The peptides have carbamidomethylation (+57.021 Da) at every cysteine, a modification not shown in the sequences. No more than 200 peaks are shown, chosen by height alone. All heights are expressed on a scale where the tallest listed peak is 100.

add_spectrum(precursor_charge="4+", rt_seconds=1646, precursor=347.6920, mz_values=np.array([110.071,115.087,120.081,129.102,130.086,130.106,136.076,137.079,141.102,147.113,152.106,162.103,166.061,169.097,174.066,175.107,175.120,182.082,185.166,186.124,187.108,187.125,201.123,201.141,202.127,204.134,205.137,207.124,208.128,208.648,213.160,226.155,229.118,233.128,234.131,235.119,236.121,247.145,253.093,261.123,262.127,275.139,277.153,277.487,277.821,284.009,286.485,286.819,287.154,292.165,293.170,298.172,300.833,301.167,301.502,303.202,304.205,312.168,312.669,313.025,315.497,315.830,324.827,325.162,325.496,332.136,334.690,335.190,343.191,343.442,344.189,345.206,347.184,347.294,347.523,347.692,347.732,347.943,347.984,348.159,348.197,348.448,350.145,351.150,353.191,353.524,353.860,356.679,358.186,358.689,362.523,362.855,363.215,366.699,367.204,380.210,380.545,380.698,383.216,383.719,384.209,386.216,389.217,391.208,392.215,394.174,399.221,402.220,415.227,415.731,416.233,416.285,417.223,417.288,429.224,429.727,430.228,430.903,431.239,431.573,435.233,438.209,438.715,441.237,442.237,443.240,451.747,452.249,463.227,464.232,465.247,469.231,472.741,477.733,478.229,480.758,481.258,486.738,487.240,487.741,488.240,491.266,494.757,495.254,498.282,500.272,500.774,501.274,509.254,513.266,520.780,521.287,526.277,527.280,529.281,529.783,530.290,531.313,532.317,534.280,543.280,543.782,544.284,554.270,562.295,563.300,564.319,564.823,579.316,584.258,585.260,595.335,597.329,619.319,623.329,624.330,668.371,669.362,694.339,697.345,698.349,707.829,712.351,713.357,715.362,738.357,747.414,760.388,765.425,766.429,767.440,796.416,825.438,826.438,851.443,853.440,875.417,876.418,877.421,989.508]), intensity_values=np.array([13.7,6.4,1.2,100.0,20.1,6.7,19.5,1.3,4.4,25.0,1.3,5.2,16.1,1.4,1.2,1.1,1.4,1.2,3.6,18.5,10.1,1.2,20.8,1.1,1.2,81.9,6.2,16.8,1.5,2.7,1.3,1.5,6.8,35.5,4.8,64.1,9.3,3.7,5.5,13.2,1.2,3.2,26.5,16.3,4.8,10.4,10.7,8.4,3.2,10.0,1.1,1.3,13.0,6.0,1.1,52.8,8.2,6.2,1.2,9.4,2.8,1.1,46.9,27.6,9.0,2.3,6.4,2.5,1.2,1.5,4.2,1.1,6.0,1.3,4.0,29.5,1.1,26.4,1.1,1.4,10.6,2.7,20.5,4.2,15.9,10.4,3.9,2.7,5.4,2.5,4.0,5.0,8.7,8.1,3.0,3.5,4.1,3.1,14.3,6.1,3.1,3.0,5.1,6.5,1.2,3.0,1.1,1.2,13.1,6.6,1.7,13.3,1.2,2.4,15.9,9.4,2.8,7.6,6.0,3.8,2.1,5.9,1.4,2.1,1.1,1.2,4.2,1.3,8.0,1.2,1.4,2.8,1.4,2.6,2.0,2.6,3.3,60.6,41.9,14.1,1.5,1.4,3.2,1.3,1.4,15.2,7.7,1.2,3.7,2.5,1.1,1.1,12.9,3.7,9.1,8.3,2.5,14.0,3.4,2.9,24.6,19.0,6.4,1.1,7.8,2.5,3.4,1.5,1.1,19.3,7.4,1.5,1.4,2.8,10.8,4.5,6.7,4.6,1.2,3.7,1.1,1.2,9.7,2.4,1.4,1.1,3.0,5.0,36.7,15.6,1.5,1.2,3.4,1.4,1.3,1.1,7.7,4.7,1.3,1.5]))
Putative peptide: PYKPHPHDLVGK
How sure: 0.99
Mods: none
Molecular formula: C65H98N18O16
Calculated mass: 1386.7408 Da
Mass error: -1.4 ppm
Share of listed intensity explained: 76%
Taxon: Homo sapiens
Identified fragments:
mz,ion
147.113,y1+
204.134,y2+
303.202,y3+
152.106,y3++
416.285,y4+
208.648,y4++
531.313,y5+
668.371,y6+
334.690,y6++
765.425,y7+
383.216,y7++
451.747,y8++
500.272,y9++
564.319,y10++
430.903,y11+++
261.123,b2+
389.217,b3+
623.329,b5+
312.168,b5++
429.224,b7++
286.485,b7+++
486.738,b8++
324.827,b8+++
543.280,b9++
362.523,b9+++
129.102,y1-H2O+
130.086,y1-NH3+
186.124,y2-H2O+
187.108,y2-NH3+
747.414,y7-H2O+
491.266,y9-H2O++
477.733,b8-H2O++
233.128,a2+
595.335,a5+
343.191,precursor-H2O++++
347.692,precursor++++
185.166,internal-LV-CO
201.123,internal-DL-CO
207.124,internal-PH-CO
213.160,internal-LV
226.155,internal-KP
229.118,internal-DL
235.119,internal-PH
253.093,internal-HD
292.165,internal-YK
350.145,internal-PHD
363.215,internal-KPH
463.227,internal-PHDL
465.247,internal-HDLV
469.231,internal-PHPH
526.277,internal-YKPH
562.295,internal-PHDLV
584.258,internal-PHPHD
619.319,internal-PHDLVG
697.345,internal-PHPHDL
110.071,H immonium
136.076,Y immonium
130.106,y1-H2O+ M+1
137.079,Y immonium M+1
187.125,y2-H2O+ M+1
202.127,internal-DL-CO M+1
205.137,y2+ M+1
208.128,internal-PH-CO M+1
234.131,a2+ M+1
236.121,internal-PH M+1
262.127,b2+ M+1
286.819,b7+++ M+1
287.154,b7+++ M+2
293.170,internal-YK M+1
304.205,y3+ M+1
312.669,b5++ M+1
325.162,b8+++ M+1
325.496,b8+++ M+2
335.190,y6++ M+1
343.442,precursor-H2O++++ M+1
347.943,precursor++++ M+1
351.150,internal-PHD M+1
362.855,b9+++ M+1
383.719,y7++ M+1
417.288,y4+ M+1
429.727,b7++ M+1
430.228,b7++ M+2
431.239,y11+++ M+1
431.573,y11+++ M+2
452.249,y8++ M+1
464.232,internal-PHDL M+1
487.240,b8++ M+1
487.741,b8++ M+2
488.240,b8++ M+3
500.774,y9++ M+1
501.274,y9++ M+2
527.280,internal-YKPH M+1
532.317,y5+ M+1
543.782,b9++ M+1
544.284,b9++ M+2
563.300,internal-PHDLV M+1
564.823,y10++ M+1
585.260,internal-PHPHD M+1
624.330,b5+ M+1
698.349,internal-PHPHDL M+1
766.429,y7+ M+1

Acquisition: The sample was sourced from Homo sapiens. The method of fragmentation was HCD.